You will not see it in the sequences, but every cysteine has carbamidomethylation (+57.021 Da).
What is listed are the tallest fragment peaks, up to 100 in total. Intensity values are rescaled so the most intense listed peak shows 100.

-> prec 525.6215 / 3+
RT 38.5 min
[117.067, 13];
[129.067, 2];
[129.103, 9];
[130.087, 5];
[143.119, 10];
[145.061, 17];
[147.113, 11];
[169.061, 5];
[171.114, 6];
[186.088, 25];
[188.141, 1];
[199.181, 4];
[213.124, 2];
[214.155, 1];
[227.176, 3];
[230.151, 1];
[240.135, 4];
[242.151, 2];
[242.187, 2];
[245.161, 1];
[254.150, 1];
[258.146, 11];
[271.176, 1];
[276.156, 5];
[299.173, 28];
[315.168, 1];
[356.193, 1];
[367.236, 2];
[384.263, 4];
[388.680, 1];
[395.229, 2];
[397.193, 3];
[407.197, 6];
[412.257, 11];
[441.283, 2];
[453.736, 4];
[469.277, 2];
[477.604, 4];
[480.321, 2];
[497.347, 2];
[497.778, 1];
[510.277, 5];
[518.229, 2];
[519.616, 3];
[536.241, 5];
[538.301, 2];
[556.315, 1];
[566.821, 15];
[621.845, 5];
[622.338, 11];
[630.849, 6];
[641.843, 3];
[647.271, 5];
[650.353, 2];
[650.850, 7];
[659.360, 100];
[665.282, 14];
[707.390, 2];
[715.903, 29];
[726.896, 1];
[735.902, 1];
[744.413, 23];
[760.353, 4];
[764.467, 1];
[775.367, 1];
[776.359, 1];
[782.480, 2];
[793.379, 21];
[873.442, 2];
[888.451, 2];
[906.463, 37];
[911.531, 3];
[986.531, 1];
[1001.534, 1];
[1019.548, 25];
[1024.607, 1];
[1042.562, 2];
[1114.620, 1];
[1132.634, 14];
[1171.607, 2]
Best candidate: SGLGQLILKEEMEK
Match probability: 99%
Molecular formula: C68H119N17O23S
Calculated mass: 1573.8385 Da
Mass error: +2.6 ppm
Matched intensity: 92%
From protein: Actin-binding LIM protein 1 (ABLIM1, O14639)
Species: Homo sapiens
Observed mass: 1573.843 Da
Peak identities: y1 +K (147.113), y2 +E (276.156), y3 +M (407.197), y4 +E (536.241), y5 +E (665.282), y6 +K (793.379), y6++ (397.193), y7 +L (906.463), y7++ (453.736), y8 +I (1019.548), y8++ (510.277), y9 +L (1132.634), y9++ (566.821), y10++ +Q (630.849), y11++ +G (659.360), y12++ +L (715.903), y12+++ (477.604), y13++ +G (744.413), b2 +SG (145.061), b3 +L (258.146), b4 +G (315.168), b6 +QL (556.315), b8 +IL (782.480), b12++ (650.353), y1-H2O (129.103), y1-NH3 (130.087), y4-H2O (518.229), y5-H2O (647.271), y6-H2O (775.367), y6-NH3 (776.359), y6-NH3++ (388.680), y7-H2O (888.451), y8-H2O (1001.534), y9-H2O (1114.620), y10-H2O++ (621.845), y10-NH3++ (622.338), y11-NH3++ (650.850), y12-NH3++ (707.390), y13-NH3++ (735.902), b3-H2O (240.135), b6-H2O (538.301), b8-H2O (764.467), b12-NH3++ (641.843), a2 (117.067), a3 (230.151), precursor-H2O+++ (519.616), int. GL-CO (143.119), int. GL (171.114), int. GQ (186.088), int. LI-CO (199.181), int. QL-CO (214.155), int. LI (227.176), int. QL (242.151), int. LK (242.187), int. LGQ (299.173), int. GLGQ (356.193), int. LGQL (412.257)

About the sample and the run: Species of origin: Homo sapiens. Fragment ions were generated by HCD.